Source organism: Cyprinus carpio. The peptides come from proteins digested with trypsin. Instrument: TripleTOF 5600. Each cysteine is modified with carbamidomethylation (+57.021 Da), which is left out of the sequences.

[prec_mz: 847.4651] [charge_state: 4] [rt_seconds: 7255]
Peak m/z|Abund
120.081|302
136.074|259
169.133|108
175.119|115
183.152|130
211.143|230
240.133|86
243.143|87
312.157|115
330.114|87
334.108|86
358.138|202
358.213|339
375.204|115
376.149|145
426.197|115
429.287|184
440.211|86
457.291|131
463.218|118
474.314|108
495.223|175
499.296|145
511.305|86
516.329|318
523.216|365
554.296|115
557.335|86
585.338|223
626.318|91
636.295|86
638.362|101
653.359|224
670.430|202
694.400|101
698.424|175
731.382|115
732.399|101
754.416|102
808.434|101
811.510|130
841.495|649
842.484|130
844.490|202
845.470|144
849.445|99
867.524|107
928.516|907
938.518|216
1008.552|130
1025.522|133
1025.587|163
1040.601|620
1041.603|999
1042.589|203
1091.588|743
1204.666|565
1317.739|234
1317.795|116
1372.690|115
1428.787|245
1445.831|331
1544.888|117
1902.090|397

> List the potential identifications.
DPVNKVTIASMDTIPLFVQLLYSPLDNVKR (prob. 99%)

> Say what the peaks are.
120.081 is imm(F); 136.074 is imm(Y); 175.119 is y1; 183.152 is int(IP-CO); 211.143 is int(IP); 312.157 is b3; 334.108 is int(SMD); 358.213 is int(PLF); 375.204 is int(FVQ); 426.197 is b4; 499.296 is y4-NH3; 516.329 is y4; 554.296 is b5; 585.338 is int(PLFVQ); 653.359 is b6; 698.424 is int(PLFVQL); 754.416 is b7; 841.495 is y7; 928.516 is y8; 938.518 is b9; 1008.552 is b10-NH3; 1091.588 is y9; 1204.666 is y10; 1317.739 is y11; 1372.690 is b13; 1428.787 is y12-NH3; 1445.831 is y12; 1544.888 is y13; 1902.090 is y16

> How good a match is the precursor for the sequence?
Error -0.2 ppm vs. calculated m/z 847.4653.

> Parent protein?
Junction plakoglobin (A0A8C2KXA4), residues 613 to 642; the same sequence is also encoded elsewhere (other genes: 20).

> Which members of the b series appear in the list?
b3, b4, b5, b6, b7, b9 and b13.

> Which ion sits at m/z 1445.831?
m/z 1445.831 corresponds to y12, i.e. the last 12 residues (QLLYSPLDNVKR), charge 1+.